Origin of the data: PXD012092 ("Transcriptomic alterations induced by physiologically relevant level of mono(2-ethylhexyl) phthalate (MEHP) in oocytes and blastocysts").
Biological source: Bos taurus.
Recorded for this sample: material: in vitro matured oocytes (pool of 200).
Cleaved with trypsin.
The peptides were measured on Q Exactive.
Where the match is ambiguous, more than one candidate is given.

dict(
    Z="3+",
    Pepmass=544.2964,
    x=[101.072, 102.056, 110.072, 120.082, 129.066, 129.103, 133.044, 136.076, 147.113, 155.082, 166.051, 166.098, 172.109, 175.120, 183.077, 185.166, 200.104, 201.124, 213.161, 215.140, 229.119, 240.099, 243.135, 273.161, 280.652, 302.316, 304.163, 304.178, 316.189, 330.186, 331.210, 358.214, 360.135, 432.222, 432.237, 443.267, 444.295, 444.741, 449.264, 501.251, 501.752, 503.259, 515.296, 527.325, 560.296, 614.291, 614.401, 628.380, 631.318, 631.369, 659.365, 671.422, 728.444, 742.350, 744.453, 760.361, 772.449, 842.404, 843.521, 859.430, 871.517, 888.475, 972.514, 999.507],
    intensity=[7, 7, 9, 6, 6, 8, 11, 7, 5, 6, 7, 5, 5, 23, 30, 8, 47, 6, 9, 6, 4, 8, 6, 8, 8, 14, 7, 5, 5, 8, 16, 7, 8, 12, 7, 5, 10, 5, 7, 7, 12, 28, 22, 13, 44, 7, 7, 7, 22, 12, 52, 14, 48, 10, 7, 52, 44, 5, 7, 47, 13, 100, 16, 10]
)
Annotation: 175.12 y1 +R, 304.16 y2 +E, 432.22 y3 +Q, 503.26 y4 +A, 631.32 y5 +Q, 760.36 y6 +E, 859.43 y7 +V, 972.51 y8 +L, 304.18 b2 +RF, 432.24 b3 +Q, 560.30 b4 +Q, 280.65 b4^2+, 659.37 b5 +V, 330.19 b5^2+, 772.45 b6 +L, 871.52 b7 +V, 614.29 y5-NH3, 742.35 y6-H2O, 842.40 y7-NH3, 631.37 a5, 744.45 a6, 843.52 a7, 172.11 internal QA-CO, 185.17 internal VL-CO, 200.10 internal QA, 201.12 internal VE-CO, 213.16 internal VL, 229.12 internal VE, 101.07 Imm-Q, 102.06 Imm-E, 120.08 Imm-F
Sequence: RFQQVLVEQAQER
Estimated probability: 99%
Modified residues: none; Elemental formula: C70H115N23O22; Calculated monoisotopic mass: 1629.8587 Da; Matched intensity: 55%; Backbone bonds with an ion: 11 of 12; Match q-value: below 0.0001; Source protein: 1-aminocyclopropane-1-carboxylate synthase homolog (inactive) like (ACCSL, A0AAA9T1J8); Residues: 682-694; Organism: Bos taurus; Observed mass: 1629.867 Da; Order not shown by the fragments: R1-F2